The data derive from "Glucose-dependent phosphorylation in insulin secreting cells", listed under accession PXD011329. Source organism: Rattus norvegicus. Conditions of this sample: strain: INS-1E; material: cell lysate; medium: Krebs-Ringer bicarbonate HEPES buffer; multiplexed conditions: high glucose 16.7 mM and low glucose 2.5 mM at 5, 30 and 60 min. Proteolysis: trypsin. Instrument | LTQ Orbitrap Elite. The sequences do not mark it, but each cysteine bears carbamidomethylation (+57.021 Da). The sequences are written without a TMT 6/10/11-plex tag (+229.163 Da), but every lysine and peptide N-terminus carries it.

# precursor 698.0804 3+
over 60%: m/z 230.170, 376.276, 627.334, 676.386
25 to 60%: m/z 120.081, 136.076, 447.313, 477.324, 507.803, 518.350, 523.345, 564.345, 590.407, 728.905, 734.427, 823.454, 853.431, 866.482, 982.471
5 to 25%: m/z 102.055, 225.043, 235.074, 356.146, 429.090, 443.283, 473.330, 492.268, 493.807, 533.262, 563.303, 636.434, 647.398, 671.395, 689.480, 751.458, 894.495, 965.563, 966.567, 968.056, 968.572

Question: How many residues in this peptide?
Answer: 12 residues long.

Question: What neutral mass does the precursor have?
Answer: From (m/z − 1.00728) × 3 we get 2091.219 Da.

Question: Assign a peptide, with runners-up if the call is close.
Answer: KSPNELVDDLFK
P(correct): 0.99
Close rivals: n/a

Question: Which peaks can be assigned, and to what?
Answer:
ion	m/z
imm E	102.055
imm F	120.081
cleaved tag	230.170
y1	376.276
b4^2+	443.283
b5^2+	507.803
y2	523.345
b6^2+	564.345
y3	636.434
b8^2+	671.395
b9^2+	728.905
y4-NH3	734.427
y4	751.458
y5	866.482
y6	965.563
y6 M+1	966.567

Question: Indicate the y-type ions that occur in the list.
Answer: y1, y2, y3, y4, y5 and y6.

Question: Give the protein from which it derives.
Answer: NSFL1 cofactor p47 (Nsfl1c, O35987), residues 113 to 124.